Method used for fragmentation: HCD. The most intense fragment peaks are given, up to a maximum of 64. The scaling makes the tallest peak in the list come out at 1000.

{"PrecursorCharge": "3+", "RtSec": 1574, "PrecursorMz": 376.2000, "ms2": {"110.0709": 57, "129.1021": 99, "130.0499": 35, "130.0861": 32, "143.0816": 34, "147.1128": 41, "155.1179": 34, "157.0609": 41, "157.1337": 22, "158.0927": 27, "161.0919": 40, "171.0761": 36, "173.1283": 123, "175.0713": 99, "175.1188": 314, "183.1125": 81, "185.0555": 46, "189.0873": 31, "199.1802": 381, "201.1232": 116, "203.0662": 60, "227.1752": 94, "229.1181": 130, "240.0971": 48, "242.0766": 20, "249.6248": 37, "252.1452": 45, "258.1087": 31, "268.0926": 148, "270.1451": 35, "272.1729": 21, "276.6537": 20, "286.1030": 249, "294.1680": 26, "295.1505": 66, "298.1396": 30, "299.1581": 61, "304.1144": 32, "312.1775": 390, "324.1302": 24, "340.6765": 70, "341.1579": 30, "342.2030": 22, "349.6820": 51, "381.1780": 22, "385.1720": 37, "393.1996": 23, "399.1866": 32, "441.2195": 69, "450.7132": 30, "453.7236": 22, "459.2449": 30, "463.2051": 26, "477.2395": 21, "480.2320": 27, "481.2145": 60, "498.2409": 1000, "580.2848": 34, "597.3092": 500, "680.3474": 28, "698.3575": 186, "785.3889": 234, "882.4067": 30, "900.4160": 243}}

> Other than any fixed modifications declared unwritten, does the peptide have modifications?
No, none.

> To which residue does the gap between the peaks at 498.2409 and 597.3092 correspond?
Subtraction gives 99.0683, which matches the residue mass of valine (V) (99.0684).

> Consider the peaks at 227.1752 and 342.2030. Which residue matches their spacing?
The spacing of 115.0278 matches aspartate (D), whose residue mass is 115.0269.

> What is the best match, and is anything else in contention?
1. IIDSTVGEHR (confident, 99%)

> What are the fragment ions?
498.2409 is y_4, 597.3092 is y_5, 312.1775 is y_2, 199.1802 is a_2, 175.1188 is y_1, 286.1030 is int DST-H2O, 900.4160 is y_8, 785.3889 is y_7, 698.3575 is y_6, 229.1181 is int ID, 173.1283 is int TV-CO, 201.1232 is int TV, 175.0713 is int DS-CO, 227.1752 is b_2, 183.1125 is int TV-H2O, 340.6765 is y_6-H2O++, 441.2195 is y_3, 295.1505 is y_2-NH3, 299.1581 is y_5++, 481.2145 is y_4-NH3, 203.0662 is int DS, 110.0709 is immonium H, 349.6820 is y_6++, 185.0555 is int DS-H2O, 161.0919 is int ST-CO, 249.6248 is y_4++, 171.0761 is int ST-H2O, 580.2848 is y_5-NH3, 304.1144 is int DST, 189.0873 is int ST, 882.4067 is y_8-H2O, 450.7132 is y_8++, 680.3474 is y_6-H2O, 158.0927 is y_1-NH3, 480.2320 is y_4-H2O, 294.1680 is y_2-H2O, 324.1302 is int GEH, 393.1996 is y_7++, 342.2030 is b_3

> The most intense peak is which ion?
Ion: y_4. m/z: 498.2409. Corresponds to the last 4 residues (GEHR), charge 1+.

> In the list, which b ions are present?
b2 and b3.

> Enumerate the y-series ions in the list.
y1, y2, y3, y4, y5, y6, y7 and y8.